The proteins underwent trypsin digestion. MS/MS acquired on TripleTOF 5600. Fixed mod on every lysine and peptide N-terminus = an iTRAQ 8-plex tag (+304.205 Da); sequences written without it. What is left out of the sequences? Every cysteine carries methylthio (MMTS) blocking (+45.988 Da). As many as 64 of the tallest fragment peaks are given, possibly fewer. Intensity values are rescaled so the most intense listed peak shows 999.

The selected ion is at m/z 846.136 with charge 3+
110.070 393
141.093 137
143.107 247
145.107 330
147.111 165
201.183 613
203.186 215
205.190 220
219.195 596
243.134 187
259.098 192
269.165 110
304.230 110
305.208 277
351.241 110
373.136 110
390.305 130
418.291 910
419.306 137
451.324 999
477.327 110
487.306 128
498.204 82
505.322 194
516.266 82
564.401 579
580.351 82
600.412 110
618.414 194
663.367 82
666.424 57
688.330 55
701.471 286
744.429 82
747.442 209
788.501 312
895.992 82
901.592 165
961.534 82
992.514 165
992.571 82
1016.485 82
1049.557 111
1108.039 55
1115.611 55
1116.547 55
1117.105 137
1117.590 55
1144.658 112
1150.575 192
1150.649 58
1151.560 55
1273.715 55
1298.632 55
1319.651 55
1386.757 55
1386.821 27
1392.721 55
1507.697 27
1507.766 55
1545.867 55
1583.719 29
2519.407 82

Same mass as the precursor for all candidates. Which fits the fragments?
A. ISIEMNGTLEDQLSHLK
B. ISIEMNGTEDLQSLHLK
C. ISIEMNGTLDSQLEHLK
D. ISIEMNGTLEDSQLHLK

Option A: ISIEMNGTLEDQLSHLK. b and y ions with a match: 16 for A, 12 for B, 11 for C and 14 for D.

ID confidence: 99%
Peak labels: imm. H at 110.070 | internal IE at 243.134 | y3++ at 351.241 | internal EDQ at 373.136 | a1 at 390.305 | b1 at 418.291 | y1 at 451.324 | a2 at 477.327 | b2 at 505.322 | y2 at 564.401 | b3-H2O at 600.412 | b3 at 618.414 | y3 at 701.471 | y10++ at 744.429 | b4 at 747.442 | y4 at 788.501 | y5 at 901.592 | b7 at 1049.557 | y7 at 1144.658 | y8 at 1273.715 | b10 at 1392.721 | b11 at 1507.766